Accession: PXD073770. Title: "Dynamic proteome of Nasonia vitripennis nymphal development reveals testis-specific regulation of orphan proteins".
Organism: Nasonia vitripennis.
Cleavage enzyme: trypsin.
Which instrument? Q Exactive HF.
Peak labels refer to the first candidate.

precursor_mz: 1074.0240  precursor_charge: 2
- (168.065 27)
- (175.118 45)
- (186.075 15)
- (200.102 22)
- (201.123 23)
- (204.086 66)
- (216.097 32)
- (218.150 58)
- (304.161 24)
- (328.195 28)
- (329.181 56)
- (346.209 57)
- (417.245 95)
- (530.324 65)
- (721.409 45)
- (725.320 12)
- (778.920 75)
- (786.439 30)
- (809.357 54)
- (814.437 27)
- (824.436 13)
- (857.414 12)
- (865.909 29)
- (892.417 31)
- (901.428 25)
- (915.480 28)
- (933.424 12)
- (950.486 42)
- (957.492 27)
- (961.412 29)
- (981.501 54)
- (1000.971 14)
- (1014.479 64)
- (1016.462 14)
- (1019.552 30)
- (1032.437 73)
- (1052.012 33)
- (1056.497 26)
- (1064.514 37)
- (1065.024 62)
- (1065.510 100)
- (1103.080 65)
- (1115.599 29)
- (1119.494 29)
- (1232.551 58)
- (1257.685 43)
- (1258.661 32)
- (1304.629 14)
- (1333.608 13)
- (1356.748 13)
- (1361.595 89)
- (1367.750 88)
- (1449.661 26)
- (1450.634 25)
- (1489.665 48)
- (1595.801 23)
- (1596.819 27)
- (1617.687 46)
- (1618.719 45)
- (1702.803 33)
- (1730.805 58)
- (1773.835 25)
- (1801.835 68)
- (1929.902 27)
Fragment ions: 200.102 [internal AQ]; 201.123 [y2-NH3]; 216.097 [b2]; 218.150 [y2]; 328.195 [y3-H2O]; 329.181 [y3-NH3]; 346.209 [y3]; 417.245 [y4]; 530.324 [y5]; 721.409 [y13²⁺]; 778.920 [y14²⁺]; 786.439 [y7]; 809.357 [b14²⁺]; 865.909 [b15²⁺]; 892.417 [b16-H2O²⁺]; 901.428 [b16²⁺]; 915.480 [y8]; 957.492 [y17-H2O²⁺]; 961.412 [b8]; 1000.971 [b18²⁺]; 1014.479 [y18-H2O²⁺]; 1032.437 [b9]; 1065.024 [parent-H2O²⁺]; 1065.510 [parent-NH3²⁺]; 1115.599 [y10]; 1119.494 [b10]; 1232.551 [b11]; 1333.608 [a12]; 1361.595 [b12]; 1489.665 [b13]; 1617.687 [b14]; 1702.803 [a15]; 1730.805 [b15]; 1773.835 [a16]; 1801.835 [b16]; 1929.902 [b17]
Likeliest peptide: TNMEDDRVASLEQQLAQAK
Est. probability: 99%
Close rivals: none found
Mods: none
Formula: C87H147N27O34S
Monoisotopic mass: 2146.0324 Da
Precursor mass error: +0.5 ppm
Backbone bonds with an ion: 14 of 18
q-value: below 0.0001
Measured neutral mass: 2146.033 Da
Residues whose order the peaks leave open: T1-N2, M3-D5, R7-V8